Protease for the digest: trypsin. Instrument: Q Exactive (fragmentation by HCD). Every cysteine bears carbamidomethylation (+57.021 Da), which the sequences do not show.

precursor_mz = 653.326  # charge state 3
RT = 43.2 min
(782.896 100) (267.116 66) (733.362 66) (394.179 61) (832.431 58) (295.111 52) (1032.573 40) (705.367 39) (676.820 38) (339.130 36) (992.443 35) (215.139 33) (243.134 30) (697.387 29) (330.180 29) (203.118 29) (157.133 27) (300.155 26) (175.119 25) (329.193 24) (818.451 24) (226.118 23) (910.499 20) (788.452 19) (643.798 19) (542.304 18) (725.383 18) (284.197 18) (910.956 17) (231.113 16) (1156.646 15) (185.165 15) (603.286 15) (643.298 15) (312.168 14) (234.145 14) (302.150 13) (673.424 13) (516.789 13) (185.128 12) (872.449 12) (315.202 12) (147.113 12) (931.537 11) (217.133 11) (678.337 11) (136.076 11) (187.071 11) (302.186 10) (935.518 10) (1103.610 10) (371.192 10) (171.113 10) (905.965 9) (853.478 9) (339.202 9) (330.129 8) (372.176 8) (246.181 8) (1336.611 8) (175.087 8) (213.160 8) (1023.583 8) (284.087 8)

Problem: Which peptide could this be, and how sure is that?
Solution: M(ox)FVVIFGRPGCPFCVR
Reliability: 99%

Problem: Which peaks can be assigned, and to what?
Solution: 175.119 is y(1) +R, 678.337 is y(5), 992.443 is y(8) +PGC, 603.286 is y(10) 2+ +GR, 676.820 is y(11) 2+ +F, 733.362 is y(12) 2+ +I, 782.896 is y(13) 2+ +V, 832.431 is y(14) 2+ +V, 905.965 is y(15) 2+ +F, 295.111 is b(2) +M(ox)F, 394.179 is b(3) +V, 231.113 is b(2)-CH4SO, 330.180 is b(3)-CH4SO, 267.116 is a(2)
Likely co-fragmented peptide: GLLLGGVPGVEPAK (2+, m/z 653.89): 147.113 is y(1), 171.113 is b(2), 284.197 is b(3), 315.202 is y(3), 697.387 is y(7), 853.478 is y(9), 910.499 is y(10), 1023.583 is y(11)